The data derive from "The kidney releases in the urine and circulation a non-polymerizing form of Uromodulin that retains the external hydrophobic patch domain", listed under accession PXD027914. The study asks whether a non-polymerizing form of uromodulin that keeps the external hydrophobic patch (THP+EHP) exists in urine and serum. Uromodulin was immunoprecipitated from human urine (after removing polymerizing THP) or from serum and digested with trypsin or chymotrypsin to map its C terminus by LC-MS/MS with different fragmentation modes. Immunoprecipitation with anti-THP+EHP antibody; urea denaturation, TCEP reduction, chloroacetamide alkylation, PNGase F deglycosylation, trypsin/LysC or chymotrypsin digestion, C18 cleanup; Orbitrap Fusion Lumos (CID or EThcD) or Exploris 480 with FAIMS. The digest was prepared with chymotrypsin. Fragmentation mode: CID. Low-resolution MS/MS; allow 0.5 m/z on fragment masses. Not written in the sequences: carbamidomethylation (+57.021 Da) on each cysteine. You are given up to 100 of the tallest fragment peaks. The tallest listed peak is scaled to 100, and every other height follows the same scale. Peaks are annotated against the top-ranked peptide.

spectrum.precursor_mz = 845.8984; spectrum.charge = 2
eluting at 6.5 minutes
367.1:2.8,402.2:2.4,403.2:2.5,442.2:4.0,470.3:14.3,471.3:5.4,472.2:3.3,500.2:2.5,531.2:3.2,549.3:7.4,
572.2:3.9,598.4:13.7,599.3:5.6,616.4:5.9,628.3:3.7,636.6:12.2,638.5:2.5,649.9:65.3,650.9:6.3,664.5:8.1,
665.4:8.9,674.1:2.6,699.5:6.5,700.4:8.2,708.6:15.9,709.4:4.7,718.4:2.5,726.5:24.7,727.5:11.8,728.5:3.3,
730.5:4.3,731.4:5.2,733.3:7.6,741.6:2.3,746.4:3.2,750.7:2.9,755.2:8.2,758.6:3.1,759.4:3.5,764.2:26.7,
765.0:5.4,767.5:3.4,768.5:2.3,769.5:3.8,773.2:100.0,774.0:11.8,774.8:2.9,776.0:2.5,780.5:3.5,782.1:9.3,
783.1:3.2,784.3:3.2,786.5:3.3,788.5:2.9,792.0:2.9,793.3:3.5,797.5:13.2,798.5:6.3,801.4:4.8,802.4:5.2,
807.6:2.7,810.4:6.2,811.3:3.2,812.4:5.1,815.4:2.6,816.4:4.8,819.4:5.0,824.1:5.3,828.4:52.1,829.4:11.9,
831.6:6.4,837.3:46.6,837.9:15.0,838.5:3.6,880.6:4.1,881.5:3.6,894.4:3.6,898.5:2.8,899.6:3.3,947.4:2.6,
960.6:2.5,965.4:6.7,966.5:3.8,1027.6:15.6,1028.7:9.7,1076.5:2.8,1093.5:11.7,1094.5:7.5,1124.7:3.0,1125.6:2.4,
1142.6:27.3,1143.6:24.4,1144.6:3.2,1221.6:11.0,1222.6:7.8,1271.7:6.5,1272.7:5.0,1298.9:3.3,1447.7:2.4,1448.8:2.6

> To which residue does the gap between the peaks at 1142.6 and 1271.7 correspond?
Observed difference: 129.1. Matching residue: glutamate (E). Residue mass: 129.0.

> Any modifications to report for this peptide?
No modification to report.

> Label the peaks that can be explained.
402.2,y(4)-H2O
403.2,y(4)-NH3
442.2,a(4)
470.3,b(4)
471.3,b(4)+i
531.2,y(5)-H2O
549.3,y(5)
598.4,b(5)
599.3,b(5)+i
636.6,b(11)²⁺
708.6,b(13)²⁺ or b(6)-H2O
726.5,b(6)
727.5,b(6)+i
769.5,a(7)
773.2,b(14)²⁺
780.5,b(7)-NH3
793.3,y(7)
797.5,b(7)
798.5,b(7)+i
837.3,parent-H2O²⁺
880.6,b(8)-H2O
894.4,y(8)
898.5,b(8)
947.4,y(9)-H2O
965.4,y(9)
966.5,y(9)+i
1027.6,b(9)
1028.7,b(9)+i
1076.5,y(10)-NH3
1093.5,y(10)
1094.5,y(10)+i
1124.7,b(10)-H2O
1142.6,b(10)
1143.6,b(10)+i
1221.6,y(11)
1222.6,y(11)+i
1271.7,b(11)
1272.7,b(11)+i
1447.7,y(13)
1448.8,y(13)+i

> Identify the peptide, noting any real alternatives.
RSPEKKATEDEGSEQ (confidence 99%)

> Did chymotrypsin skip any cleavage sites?
No missed sites.